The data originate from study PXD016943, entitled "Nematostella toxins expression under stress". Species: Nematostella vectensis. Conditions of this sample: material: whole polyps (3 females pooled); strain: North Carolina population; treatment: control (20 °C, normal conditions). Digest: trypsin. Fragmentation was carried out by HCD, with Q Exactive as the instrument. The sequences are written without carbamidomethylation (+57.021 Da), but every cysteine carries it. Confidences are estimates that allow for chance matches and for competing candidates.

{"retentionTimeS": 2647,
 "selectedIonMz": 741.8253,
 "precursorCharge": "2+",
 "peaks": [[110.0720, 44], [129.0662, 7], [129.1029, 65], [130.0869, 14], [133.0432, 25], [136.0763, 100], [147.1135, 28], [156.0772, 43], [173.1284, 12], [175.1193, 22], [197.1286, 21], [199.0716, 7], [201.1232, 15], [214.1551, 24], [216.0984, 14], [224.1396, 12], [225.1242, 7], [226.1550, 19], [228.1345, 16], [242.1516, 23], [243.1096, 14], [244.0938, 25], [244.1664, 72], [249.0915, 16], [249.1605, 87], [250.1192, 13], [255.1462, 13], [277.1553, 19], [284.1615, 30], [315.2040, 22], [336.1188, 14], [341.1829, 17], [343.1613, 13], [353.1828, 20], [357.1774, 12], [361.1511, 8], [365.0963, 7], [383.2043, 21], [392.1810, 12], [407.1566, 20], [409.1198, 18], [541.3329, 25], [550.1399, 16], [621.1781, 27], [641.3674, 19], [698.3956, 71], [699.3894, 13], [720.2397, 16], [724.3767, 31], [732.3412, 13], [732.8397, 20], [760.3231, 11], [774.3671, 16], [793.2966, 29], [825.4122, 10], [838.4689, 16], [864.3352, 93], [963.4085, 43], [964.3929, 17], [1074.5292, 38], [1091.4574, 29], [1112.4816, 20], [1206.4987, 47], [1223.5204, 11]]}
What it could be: {"IYDGAVACNCDPK": "near certain, 99%"}
Modified residues: only the fixed ones | Error: +5.5 ppm | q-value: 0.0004 | Cleavage: one end was not made by the enzyme
Fragment annotation: y1 = 147.1135; y2 = 244.1664; y6 = 793.2966; y7 = 864.3352; y8 = 963.4085; y10 = 1091.4574; y11 = 1206.4987; b2 = 277.1553; b3 = 392.1810; y1-H2O = 129.1029; y1-NH3 = 130.0869; y2-H2O = 226.1550; y3-H2O = 341.1829; a2 = 249.1605; int GAV = 228.1345; int AVA = 242.1516; int DGA = 244.0938; int YDG = 336.1188; int DGAV = 343.1613; int YDGA = 407.1566; int CNCD = 550.1399; immonium C(cam) = 133.0432; immonium Y = 136.0763